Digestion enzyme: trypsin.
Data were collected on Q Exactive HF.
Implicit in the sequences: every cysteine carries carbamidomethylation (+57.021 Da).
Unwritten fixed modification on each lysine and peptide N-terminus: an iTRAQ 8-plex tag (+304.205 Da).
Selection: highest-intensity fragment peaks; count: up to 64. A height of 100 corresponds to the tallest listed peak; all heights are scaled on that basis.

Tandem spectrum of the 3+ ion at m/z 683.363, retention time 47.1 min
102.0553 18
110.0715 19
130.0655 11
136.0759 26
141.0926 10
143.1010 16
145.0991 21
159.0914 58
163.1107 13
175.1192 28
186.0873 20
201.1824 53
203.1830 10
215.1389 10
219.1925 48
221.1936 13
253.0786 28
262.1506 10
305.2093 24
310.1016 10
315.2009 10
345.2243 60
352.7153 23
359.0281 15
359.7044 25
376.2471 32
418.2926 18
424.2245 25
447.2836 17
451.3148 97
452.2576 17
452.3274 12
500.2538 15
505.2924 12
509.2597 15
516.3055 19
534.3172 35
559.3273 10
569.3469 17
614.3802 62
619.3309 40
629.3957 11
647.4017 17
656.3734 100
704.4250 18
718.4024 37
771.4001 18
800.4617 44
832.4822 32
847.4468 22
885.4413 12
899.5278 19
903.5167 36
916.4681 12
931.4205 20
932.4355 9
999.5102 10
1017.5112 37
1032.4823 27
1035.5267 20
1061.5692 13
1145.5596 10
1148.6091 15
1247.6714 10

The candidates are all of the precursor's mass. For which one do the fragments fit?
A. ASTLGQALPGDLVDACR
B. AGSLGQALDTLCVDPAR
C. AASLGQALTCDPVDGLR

C, sequence AASLGQALTCDPVDGLR. For the b and y ions, the match counts are 2 for A, 2 for B and 15 for C.

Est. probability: 99%
Peak identities: 175.1192 is y1, 345.2243 is y3, 559.3273 is y5, 656.3734 is y6, 771.4001 is y7, 931.4205 is y8, 1032.4823 is y9, 1145.5596 is y10, 376.2471 is b1, 447.2836 is b2, 534.3172 is b3, 647.4017 is b4, 704.4250 is b5, 832.4822 is b6, 903.5167 is b7, 516.3055 is b3-H2O, 629.3957 is b4-H2O